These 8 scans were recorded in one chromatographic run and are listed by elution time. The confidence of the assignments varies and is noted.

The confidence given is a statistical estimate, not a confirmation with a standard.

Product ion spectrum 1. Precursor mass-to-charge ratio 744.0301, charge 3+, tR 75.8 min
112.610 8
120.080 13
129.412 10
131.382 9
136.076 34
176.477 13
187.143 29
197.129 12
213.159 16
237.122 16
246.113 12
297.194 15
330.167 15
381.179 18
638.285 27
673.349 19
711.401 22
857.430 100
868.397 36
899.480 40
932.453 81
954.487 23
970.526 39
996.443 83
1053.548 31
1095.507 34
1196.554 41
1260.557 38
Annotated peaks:
381.179  y3
638.285  y5
868.397  y7
996.443  y9
1260.557  y11
857.430  b8
970.526  b9
673.349  y6-CH4SO
932.453  y9-CH4SO
1095.507  y10-CH4SO
1196.554  y11-CH4SO
1053.548  b10-H2O
136.076  immonium Y
Likeliest peptide: KEGNDISIITYGAMVQESM(+15.99)K
Confidence in the match: 0.90
Share of listed intensity explained: 70%
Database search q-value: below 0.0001

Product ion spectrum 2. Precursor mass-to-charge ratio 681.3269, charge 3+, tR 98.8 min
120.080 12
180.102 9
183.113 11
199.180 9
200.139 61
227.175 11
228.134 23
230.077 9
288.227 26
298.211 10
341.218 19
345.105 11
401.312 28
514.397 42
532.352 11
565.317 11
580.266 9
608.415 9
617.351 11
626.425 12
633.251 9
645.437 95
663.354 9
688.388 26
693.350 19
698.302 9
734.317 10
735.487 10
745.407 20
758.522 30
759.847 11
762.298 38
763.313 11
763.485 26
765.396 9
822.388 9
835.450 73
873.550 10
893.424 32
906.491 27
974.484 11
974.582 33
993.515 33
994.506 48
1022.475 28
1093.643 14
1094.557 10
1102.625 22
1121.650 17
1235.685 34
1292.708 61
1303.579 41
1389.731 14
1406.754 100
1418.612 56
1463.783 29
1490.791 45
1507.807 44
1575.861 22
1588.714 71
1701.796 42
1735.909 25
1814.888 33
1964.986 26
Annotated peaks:
617.351  y5
688.388  y6
835.450  y7
906.491  y8
993.515  y9
1094.557  y10
633.251  b6
762.298  b7
120.080  immonium F
Likeliest peptide: LM(+15.99)DGAEEVSTSAFADELIK
Confidence in the match: 0.90
Share of listed intensity explained: 14%
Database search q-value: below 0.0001

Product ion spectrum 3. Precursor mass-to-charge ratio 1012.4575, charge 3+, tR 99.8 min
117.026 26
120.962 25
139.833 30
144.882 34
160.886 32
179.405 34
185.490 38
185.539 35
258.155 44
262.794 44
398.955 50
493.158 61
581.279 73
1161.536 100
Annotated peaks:
1161.536  y9
581.279  y9++
Likeliest peptide: EGEDEQTAINDM(+15.99)VNLAQHLDELSYER
Confidence in the match: 0.60

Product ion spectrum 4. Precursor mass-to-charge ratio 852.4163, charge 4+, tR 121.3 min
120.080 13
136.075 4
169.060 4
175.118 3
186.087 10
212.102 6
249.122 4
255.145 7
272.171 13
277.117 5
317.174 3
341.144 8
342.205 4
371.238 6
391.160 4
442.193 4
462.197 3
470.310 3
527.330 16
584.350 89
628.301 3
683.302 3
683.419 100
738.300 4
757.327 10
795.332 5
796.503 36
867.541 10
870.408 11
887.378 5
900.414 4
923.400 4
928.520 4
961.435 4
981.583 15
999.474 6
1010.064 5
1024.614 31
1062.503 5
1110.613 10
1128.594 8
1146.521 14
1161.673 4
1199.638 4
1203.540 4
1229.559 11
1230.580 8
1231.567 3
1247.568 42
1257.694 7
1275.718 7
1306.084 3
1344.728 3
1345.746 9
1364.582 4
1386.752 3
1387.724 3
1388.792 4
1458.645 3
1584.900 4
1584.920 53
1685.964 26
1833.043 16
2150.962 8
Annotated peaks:
175.118  y1
272.171  y2
371.238  y3
470.310  y4
527.330  y5
584.350  y6
683.419  y7
796.503  y8
867.541  y9
981.583  y10
1110.613  y11
1257.694  y12
186.087  b2
757.327  b7
870.408  b8
1146.521  b10
1247.568  b11
1306.084  b24++
255.145  y2-NH3
169.060  b2-NH3
1229.559  b11-H2O
212.102  int(PN)
249.122  int(FT)
277.117  int(EF)
341.144  int(PNE)
391.160  int(FEN)
442.193  int(TPNE)
462.197  int(FENA)
120.080  immonium F
136.075  immonium Y
Likeliest peptide: GQYGDVHIEFTPNETGAGFEFENAIVGGVVPR
Confidence in the match: 0.99
Share of listed intensity explained: 64%
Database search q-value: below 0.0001

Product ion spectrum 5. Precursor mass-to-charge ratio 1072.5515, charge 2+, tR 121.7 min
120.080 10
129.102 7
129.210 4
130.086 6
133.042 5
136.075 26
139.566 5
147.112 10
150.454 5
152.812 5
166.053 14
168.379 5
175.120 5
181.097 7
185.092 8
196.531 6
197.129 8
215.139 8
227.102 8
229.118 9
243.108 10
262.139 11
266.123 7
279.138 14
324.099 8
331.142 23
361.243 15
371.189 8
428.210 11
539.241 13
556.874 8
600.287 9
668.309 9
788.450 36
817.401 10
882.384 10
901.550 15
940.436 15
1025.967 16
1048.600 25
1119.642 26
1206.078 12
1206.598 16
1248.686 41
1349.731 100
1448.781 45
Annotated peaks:
147.112  y1
361.243  y3
788.450  y7
1048.600  y9
1119.642  y10
1248.686  y11
1349.731  y12
1448.781  y13
129.102  y1-H2O
130.086  y1-NH3
185.092  b2-H2O
197.129  int(IT-H2O)
215.139  int(IT)
324.099  int(YC(+57.02))
331.142  int(C(+57.02)GL)
371.189  int(QEI)
120.080  immonium F
133.042  immonium C(cam)
136.075  immonium Y
Likeliest peptide: TTYC(+57.02)GLVTEAFLGQEITLK
Confidence in the match: 0.99
Share of listed intensity explained: 62%
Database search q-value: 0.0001

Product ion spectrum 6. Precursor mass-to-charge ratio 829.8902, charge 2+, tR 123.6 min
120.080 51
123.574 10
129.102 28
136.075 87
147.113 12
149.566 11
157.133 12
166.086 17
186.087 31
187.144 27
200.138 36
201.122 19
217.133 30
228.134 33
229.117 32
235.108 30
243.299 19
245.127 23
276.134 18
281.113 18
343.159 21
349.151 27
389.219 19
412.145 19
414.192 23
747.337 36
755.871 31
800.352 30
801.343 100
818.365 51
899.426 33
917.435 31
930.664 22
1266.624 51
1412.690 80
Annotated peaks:
166.086  y1
281.113  y2
276.134  b2
389.219  b3
747.337  b6
818.365  b7
917.435  b8
800.352  b7-H2O
801.343  b7-NH3
899.426  b8-H2O
186.087  int(NA)
200.138  int(NL-CO)
201.122  int(LD-CO)
228.134  int(NL)
229.117  int(LD)
235.108  int(YA)
343.159  int(NLD)
349.151  int(YAN)
120.080  immonium F
136.075  immonium Y
Likeliest peptide: QFIEDNAVYANLDF
Confidence in the match: 0.99
Share of listed intensity explained: 64%
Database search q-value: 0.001

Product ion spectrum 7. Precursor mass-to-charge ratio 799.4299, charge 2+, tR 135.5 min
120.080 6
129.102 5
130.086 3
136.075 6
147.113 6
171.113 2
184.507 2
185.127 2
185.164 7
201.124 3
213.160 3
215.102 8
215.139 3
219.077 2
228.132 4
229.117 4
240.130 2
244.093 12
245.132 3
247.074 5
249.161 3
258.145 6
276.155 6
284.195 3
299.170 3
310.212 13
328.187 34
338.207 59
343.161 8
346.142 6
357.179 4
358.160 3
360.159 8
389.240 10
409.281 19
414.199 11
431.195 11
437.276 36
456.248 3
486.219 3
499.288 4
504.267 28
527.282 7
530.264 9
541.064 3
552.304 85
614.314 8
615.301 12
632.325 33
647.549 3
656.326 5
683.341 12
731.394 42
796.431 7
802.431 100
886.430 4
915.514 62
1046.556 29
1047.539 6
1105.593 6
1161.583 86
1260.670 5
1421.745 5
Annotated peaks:
147.113  y1
276.155  y2
389.240  y3
504.267  y4
632.325  y5
731.394  y6
802.431  y7
915.514  y8
1046.556  y9
1161.583  y10
338.207  b3
437.276  b4
552.304  b5
683.341  b6
796.431  b7
129.102  y1-H2O
130.086  y1-NH3
258.145  y2-H2O
614.314  y5-H2O
615.301  y5-NH3
310.212  a3
409.281  a4
171.113  int(AV)
185.127  int(IA)
185.164  int(LV-CO)
201.124  int(DL-CO)
213.160  int(LV)
215.102  int(VD)
228.132  int(VQ)
229.117  int(DL)
244.093  int(QD)
245.132  int(MI)
247.074  int(DM)
284.195  int(IAV)
299.170  int(AVQ)
328.187  int(LVD)
343.161  int(VQD)
346.142  int(VDM)
357.179  int(QDL)
358.160  int(DLE)
360.159  int(DMI)
414.199  int(AVQD)
431.195  int(DMIA)
456.248  int(VQDL)
486.219  int(QDLE)
Likeliest peptide: (-17.03)-QLLVDMIAVQDLEK
Confidence in the match: 0.99
Share of listed intensity explained: 91%
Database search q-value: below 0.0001

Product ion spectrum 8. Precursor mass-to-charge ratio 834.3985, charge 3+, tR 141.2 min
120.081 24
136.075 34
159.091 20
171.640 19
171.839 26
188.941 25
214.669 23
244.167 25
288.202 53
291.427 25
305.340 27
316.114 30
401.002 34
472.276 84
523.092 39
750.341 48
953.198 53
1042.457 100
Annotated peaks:
288.202  y2
750.341  y6
1042.457  y8
136.075  immonium Y
Likeliest peptide: SSIMVGLGETIEEIYETMDDLR
Confidence in the match: 0.60

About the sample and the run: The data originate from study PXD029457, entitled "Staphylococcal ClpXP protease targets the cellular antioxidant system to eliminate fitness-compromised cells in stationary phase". The sample was prepared from Staphylococcus aureus. The study asks how Staphylococcus aureus maintains population fitness in stationary phase after growth with excess glucose, proposing that acetate-induced protein damage triggers ClpXP-dependent cell death by degrading antioxidant capacity. Proteomes of a clpP mutant and wild type were compared in stationary phase, with three biological replicates per group. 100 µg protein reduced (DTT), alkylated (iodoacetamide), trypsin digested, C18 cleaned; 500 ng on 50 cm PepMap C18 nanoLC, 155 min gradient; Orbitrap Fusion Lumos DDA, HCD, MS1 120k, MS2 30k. Protease for the digest: trypsin. Run on Orbitrap Fusion Lumos.